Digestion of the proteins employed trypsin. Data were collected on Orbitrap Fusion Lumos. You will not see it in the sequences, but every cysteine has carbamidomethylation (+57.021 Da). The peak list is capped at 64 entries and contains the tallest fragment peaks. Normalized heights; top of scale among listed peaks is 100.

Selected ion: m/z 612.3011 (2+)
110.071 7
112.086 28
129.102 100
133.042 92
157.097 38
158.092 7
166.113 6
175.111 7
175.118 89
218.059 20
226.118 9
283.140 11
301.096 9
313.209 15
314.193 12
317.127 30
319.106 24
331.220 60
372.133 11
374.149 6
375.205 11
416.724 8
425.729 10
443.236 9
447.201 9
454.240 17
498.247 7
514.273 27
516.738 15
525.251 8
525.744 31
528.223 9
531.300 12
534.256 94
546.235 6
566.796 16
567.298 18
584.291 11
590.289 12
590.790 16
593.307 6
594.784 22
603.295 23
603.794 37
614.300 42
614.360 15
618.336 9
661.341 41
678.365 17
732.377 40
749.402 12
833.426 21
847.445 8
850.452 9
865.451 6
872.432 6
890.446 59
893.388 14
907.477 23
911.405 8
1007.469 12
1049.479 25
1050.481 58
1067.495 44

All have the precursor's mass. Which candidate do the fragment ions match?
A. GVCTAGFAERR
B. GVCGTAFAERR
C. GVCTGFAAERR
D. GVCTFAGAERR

B = GVCGTAFAERR. Ion types: b and y; matched: 14 for A, 19 for B, 14 for C and 12 for D.

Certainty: 0.99
Assigned peaks: Imm-R-NH3 at 112.09 | a2 at 129.10 | Imm-C(cam) at 133.04 | b2 at 157.10 | y1-NH3 at 158.09 | y1 at 175.12 | internal CG at 218.06 | internal CGT-H2O at 301.10 | y2-H2O at 313.21 | y2-NH3 at 314.19 | b3 at 317.13 | internal CGT at 319.11 | y2 at 331.22 | b4 at 374.15 | y6 2+ at 375.21 | y7-H2O 2+ at 416.72 | y7 2+ at 425.73 | y3-NH3 at 443.24 | y8 2+ at 454.24 | y4-NH3 at 514.27 | b10-NH3 2+ at 516.74 | b10 2+ at 525.25 | y9-NH3 2+ at 525.74 | b6-H2O at 528.22 | y4 at 531.30 | y9 2+ at 534.26 | b6 at 546.24 | parent-H2O 2+ at 603.30 | parent-NH3 2+ at 603.79 | y5-NH3 at 661.34 | y5 at 678.37 | y6-NH3 at 732.38 | y6 at 749.40 | y7-NH3 at 833.43 | y7 at 850.45 | y8-NH3 at 890.45 | b9 at 893.39 | y8 at 907.48 | b10 at 1049.48 | y9-NH3 at 1050.48 | y9 at 1067.50